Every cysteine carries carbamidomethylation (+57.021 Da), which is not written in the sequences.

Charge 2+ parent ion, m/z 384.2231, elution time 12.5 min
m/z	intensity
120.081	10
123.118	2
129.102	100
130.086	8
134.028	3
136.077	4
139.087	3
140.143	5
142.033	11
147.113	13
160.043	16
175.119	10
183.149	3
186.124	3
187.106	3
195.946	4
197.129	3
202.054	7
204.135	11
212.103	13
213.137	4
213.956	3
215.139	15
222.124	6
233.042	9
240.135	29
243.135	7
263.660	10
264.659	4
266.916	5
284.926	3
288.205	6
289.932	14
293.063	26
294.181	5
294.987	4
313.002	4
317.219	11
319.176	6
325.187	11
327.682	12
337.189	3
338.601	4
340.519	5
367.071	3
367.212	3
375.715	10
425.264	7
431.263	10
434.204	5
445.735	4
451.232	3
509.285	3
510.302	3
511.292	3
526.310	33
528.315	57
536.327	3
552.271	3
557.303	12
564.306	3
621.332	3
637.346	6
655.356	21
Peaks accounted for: 129.102 = y1-H2O, 130.086 = y1-NH3, 147.113 = y1, 186.124 = y2-H2O, 187.106 = y2-NH3, 204.135 = y2, 222.124 = b2-H2O, 240.135 = b2, 264.659 = y5++, 317.219 = y3, 319.176 = b3-H2O, 325.187 = int(PNL), 337.189 = b3, 375.715 = prec-NH3++, 431.263 = y4, 434.204 = b4-NH3, 451.232 = b4, 511.292 = y5-NH3, 528.315 = y5, 621.332 = b6
Call: (pyro)-QKPNLGK, probability 99%
Modified residues: cyclisation to pyroglutamate on the N-terminus; Calculated monoisotopic mass: 766.4337 Da; Precursor mass error: -2.7 ppm; Share of listed intensity explained: 47%; Backbone bonds with an ion: 5 of 6; Protein: ATP-binding cassette sub-family E member 1 (ABCE1, P61221); Location: 127-133; Neutral mass: 766.432 Da; Residues whose order the peaks leave open: Q1-K2

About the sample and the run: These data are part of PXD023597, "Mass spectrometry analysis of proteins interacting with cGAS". Source species: Homo sapiens. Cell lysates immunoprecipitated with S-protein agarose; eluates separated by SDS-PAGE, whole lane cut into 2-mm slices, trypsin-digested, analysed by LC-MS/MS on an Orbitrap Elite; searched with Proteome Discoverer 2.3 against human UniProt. Conditions of this sample: strain: HEK293A; material: cell lysate immunoprecipitate; extract: S-protein agarose pull-down, SDS-PAGE gel slices, trypsin digest. Enzymatic digestion was performed using trypsin. Spectra were acquired by HCD fragmentation; the instrument was LTQ Orbitrap Elite.